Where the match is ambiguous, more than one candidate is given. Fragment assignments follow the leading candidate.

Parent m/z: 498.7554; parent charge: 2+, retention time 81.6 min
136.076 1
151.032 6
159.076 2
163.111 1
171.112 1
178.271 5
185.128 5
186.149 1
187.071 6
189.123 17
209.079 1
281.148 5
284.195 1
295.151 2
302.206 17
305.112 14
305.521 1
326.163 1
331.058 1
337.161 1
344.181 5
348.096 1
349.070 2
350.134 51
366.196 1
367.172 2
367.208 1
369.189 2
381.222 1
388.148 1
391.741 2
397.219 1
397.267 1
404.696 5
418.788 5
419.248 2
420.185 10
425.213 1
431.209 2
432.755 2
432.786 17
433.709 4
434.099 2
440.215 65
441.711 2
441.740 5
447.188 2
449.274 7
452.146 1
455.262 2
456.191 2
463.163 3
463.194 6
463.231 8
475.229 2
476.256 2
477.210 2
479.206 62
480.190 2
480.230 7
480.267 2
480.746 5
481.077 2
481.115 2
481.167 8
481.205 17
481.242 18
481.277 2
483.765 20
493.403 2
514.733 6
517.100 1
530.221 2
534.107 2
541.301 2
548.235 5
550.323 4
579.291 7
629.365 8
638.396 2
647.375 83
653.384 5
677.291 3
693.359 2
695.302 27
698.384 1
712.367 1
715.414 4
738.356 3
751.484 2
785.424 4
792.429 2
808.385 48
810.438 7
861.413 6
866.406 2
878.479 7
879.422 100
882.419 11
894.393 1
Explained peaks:
- imm Y, 136.076
- a2, 159.076
- y2-H2O, 171.112
- int. LA, 185.128
- b2, 187.071
- y2, 189.123
- y3-H2O, 284.195
- y3, 302.206
- b3, 350.134
- b4, 447.188
- y4, 449.274
- b5-H2O, 530.221
- b5, 548.235
- y5, 550.323
- y6-H2O, 629.365
- y6, 647.375
- b6-H2O, 677.291
- b6, 695.302
- y7-H2O, 792.429
- b7, 808.385
- y7, 810.438
- b8-H2O, 861.413
- b8, 879.422
Candidate: DAYPTFLAV - 99%
Modifications: none
Elemental formula: C48H69N9O14
Calculated mass: 995.4964 Da
Precursor mass error: -0.2 ppm
Explained intensity: 49%
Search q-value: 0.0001
Protein: Arachidonate 5-lipoxygenase-activating protein (ALOX5AP, P20292)
Position in protein: 62-70
Taxon: Homo sapiens

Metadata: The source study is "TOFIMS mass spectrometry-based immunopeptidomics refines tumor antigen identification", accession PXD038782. Source species: Homo sapiens. No protease digestion was performed before the peptides were measured. These are CID spectra.